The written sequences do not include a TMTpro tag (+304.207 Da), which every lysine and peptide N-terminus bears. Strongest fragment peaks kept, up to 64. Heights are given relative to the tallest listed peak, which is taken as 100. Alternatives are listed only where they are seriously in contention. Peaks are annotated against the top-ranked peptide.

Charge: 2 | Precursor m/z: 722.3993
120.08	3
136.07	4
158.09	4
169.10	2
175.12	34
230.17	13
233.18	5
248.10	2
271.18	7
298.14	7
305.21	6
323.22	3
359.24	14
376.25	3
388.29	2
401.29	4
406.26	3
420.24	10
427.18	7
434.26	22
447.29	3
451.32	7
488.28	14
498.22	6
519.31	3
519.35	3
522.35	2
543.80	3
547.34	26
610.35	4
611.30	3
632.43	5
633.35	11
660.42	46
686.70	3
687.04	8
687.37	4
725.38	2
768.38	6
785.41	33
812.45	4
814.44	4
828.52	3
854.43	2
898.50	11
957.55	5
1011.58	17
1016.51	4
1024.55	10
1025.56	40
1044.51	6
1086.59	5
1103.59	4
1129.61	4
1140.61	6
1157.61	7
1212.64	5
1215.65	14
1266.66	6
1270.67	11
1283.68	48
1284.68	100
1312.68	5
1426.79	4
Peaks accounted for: 175.12 y_1 | 401.29 y_3 | 1024.55 y_8 | 420.24 b_1 | 519.31 b_2 | 633.35 b_3 | 158.09 y_1-NH3 | 271.18 y_2-NH3 | 136.07 immonium Y | 305.21 whole tag
Assignment: DVNYGW[Trp->Kynurenin]LIR [40%]
Observed mass: 1442.784 Da

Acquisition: Organism of origin: Mus musculus. Experimental condition: strain: C57BL/6J; genotype: wild type; mixed in run: ages 6, 15, 24 and 30 months. Enzymatic digestion was performed using trypsin. MS instrument: Orbitrap Fusion Lumos.